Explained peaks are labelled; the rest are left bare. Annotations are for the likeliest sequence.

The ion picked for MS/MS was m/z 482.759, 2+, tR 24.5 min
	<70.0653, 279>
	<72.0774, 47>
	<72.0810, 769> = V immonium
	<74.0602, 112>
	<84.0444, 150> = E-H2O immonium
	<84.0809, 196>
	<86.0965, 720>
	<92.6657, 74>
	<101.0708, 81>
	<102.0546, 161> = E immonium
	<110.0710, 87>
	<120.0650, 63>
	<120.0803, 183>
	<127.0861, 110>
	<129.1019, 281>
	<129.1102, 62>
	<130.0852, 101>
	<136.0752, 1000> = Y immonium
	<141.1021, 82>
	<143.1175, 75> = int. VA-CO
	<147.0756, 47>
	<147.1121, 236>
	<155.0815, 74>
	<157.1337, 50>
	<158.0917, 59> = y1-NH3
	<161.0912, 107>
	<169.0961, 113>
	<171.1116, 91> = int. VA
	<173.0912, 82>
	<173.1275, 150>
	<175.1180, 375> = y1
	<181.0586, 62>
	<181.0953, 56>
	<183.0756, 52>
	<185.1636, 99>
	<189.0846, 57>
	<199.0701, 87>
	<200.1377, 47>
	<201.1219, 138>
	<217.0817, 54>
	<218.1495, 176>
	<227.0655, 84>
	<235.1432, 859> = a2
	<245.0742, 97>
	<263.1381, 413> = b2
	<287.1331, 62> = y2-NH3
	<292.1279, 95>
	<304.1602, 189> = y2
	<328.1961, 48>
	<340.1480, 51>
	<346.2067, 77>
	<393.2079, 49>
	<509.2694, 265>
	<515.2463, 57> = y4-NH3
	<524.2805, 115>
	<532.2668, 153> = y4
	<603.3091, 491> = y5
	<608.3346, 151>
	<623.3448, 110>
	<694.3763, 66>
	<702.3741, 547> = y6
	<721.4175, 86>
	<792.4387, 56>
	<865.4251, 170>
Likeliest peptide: VYVAVEER (very high)
Mods: none; Calculated monoisotopic mass: 963.5025 Da; Matched intensity: 49%; Cleavages seen: 5 of 7; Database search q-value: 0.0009; Species: Homo sapiens; Cleavage: one end was not made by the enzyme; Residues the ladder does not order: V1-Y2, V5-E6

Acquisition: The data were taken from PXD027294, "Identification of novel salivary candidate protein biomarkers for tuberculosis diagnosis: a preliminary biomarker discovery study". The sample derives from Homo sapiens. Salivary proteins methanol/chloroform precipitated, FASP trypsin digestion, C18 desalting; nanoLC C18 (60 min 6-40% acetonitrile gradient) on Q Exactive Orbitrap, top-10 data-dependent acquisition, positive mode. The sample: material: saliva. Protease for the digest: trypsin. MS2 spectra: HCD, acquired on Q Exactive.